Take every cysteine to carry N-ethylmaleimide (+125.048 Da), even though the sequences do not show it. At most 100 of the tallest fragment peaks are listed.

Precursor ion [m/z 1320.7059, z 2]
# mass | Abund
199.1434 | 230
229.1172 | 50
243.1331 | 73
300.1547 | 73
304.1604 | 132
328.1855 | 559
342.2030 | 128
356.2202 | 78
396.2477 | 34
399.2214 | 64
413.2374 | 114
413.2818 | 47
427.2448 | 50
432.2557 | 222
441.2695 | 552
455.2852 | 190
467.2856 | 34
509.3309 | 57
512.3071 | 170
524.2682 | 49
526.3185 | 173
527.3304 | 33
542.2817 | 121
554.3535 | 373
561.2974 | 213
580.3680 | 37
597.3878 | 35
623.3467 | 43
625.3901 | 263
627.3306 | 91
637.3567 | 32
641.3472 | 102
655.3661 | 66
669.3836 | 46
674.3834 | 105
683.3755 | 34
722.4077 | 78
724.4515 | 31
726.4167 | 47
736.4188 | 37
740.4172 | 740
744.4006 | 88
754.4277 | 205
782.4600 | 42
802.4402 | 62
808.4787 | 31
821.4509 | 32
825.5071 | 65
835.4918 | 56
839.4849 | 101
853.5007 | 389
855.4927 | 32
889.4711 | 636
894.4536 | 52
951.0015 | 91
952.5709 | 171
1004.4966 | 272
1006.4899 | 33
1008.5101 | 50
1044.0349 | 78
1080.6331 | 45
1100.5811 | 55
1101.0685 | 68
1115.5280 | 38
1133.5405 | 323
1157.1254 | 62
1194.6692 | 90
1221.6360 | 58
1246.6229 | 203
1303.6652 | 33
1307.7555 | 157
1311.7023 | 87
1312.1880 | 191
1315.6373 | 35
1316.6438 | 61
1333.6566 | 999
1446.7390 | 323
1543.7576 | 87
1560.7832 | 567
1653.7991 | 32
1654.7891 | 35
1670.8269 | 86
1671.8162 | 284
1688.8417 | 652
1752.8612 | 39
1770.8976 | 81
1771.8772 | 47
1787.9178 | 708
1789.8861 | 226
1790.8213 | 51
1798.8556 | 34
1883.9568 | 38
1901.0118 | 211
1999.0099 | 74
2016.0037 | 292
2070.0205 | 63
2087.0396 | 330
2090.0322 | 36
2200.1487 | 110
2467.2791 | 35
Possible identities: {"VVELLADIVQNISLEDSQIEKER": 0.99}
PTMs: none | Elemental formula: C114H194N30O41 | Calculated monoisotopic mass: 2639.4018 Da | Protein match: Cytochrome b-c1 complex subunit 1, mitochondrial (Uqcrc1, Q68FY0) | Precursor neutral mass: 2639.397 Da
Peak identities: 304.1604 = y2, 432.2557 = y3, 561.2974 = y4, 674.3834 = y5, 802.4402 = y6, 889.4711 = y7, 1004.4966 = y8, 1133.5405 = y9, 1246.6229 = y10, 1333.6566 = y11, 1446.7390 = y12, 1560.7832 = y13, 1688.8417 = y14, 1787.9178 = y15, 894.4536 = y15(2+), 951.0015 = y16(2+), 2016.0037 = y17, 1008.5101 = y17(2+), 2087.0396 = y18, 1044.0349 = y18(2+), 2200.1487 = y19, 1100.5811 = y19(2+), 1157.1254 = y20(2+), 1221.6360 = y21(2+), 199.1434 = b2, 328.1855 = b3, 441.2695 = b4, 554.3535 = b5, 625.3901 = b6, 740.4172 = b7, 853.5007 = b8, 952.5709 = b9, 1080.6331 = b10, 1194.6692 = b11, 1307.7555 = b12, 1115.5280 = y9-H2O, 1315.6373 = y11-H2O, 1543.7576 = y13-NH3, 1670.8269 = y14-H2O, 1671.8162 = y14-NH3, 1770.8976 = y15-NH3, 1883.9568 = y16-NH3, 1999.0099 = y17-NH3, 2070.0205 = y18-NH3, 722.4077 = b7-H2O, 835.4918 = b8-H2O, 825.5071 = a8, 1311.7023 = precursor-H2O(2+), 1312.1880 = precursor-NH3(2+), 229.1172 = VE internal, 243.1331 = EL internal, 300.1547 = LAD internal, 342.2030 = VEL internal, 356.2202 = ELL internal, 399.2214 = ADIV internal, 413.2374 = LLAD internal, 455.2852 = VELL internal

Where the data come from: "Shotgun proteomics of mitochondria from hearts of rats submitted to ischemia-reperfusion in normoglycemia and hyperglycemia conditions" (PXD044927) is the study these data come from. The sample was taken from Rattus norvegicus. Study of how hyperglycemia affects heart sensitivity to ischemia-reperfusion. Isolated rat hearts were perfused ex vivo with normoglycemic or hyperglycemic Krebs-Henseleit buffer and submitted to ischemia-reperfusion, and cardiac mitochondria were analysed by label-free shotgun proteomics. Enzymatic digestion was performed using trypsin. Source instrument: Q Exactive HF.